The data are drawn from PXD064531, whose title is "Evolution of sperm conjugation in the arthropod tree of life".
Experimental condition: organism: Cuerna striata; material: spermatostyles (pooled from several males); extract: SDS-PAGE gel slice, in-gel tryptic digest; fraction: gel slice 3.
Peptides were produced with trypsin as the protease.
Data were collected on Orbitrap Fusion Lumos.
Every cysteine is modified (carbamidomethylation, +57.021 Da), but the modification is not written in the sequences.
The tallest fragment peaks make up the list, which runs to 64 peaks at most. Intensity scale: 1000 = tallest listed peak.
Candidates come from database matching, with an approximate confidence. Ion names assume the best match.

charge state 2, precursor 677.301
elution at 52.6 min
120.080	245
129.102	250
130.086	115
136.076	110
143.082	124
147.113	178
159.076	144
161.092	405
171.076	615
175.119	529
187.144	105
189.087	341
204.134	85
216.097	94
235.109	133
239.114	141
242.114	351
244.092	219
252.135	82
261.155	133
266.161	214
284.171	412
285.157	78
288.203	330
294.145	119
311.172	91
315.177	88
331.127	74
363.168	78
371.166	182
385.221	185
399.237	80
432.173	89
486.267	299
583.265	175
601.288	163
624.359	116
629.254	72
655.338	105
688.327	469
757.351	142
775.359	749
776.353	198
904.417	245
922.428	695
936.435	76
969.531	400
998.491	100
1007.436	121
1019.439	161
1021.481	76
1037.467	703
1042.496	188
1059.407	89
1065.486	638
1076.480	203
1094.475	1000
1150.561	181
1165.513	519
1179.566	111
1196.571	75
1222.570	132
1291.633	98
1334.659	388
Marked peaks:
- 147.113: y(1) +K
- 284.171: y(2) +H
- 385.221: y(3) +T
- 486.267: y(4) +T
- 601.288: y(5) +D
- 688.327: y(6) +S
- 775.359: y(7) +S
- 922.428: y(8) +F
- 1094.475: y(10) +GD
- 1165.513: y(11) +A
- 583.265: y(11)++
- 189.087: b(2) +TS
- 432.173: b(5) +AGD
- 129.102: y(1)-H2O
- 130.086: y(1)-NH3
- 266.161: y(2)-H2O
- 757.351: y(7)-H2O
- 904.417: y(8)-H2O
- 1019.439: y(9)-H2O
- 171.076: b(2)-H2O
- 242.114: b(3)-H2O
- 161.092: a(2)
- 159.076: internal SA
- 216.097: internal SAG
- 235.109: internal FS
- 239.114: internal TH
- 244.092: internal AGD
- 331.127: internal SAGD
- 120.080: F immonium
Leading candidate: TSAGDFSSDTTHK, confident
Modifications: none | Chemical formula: C55H84N16O24 | Theoretical neutral mass: 1352.5844 Da | Share of listed intensity explained: 58% | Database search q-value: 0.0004 | Protein: Protein FAM154B (g.17427, A0A1B6FNK7) | Position in protein: 86-98 | Precursor neutral mass: 1352.587 Da | Cleavage: one end was not made by the enzyme | Order not shown by the fragments: T1-S2, G4-D5